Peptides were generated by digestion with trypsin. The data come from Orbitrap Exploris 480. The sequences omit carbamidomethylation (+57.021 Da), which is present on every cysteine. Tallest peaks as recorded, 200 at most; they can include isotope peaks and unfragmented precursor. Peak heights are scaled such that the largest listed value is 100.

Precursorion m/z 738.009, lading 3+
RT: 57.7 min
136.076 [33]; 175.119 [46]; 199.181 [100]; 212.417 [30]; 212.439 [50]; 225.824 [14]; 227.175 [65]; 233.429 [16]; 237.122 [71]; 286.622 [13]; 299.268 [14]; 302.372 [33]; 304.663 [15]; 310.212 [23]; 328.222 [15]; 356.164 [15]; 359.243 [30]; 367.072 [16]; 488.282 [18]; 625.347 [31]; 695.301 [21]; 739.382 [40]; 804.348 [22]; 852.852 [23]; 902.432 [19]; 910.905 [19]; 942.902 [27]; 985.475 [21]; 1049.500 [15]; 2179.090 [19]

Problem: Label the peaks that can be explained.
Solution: 136.076 is Imm-Y; 175.119 is y1; 199.181 is a2; 227.175 is b2; 304.663 is y5-17^2; 310.212 is b3-18; 328.222 is b3; 359.243 is y3; 488.282 is y4; 625.347 is y5; 695.301 is y11-17^2; 804.348 is y13^2; 852.852 is y14-17^2; 902.432 is y7; 910.905 is y15-64^2; 942.902 is y15^2; 1049.500 is y8

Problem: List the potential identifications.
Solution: ILTYNSNQNDM[Oxidation]YNHEALR (almost certain, 99%)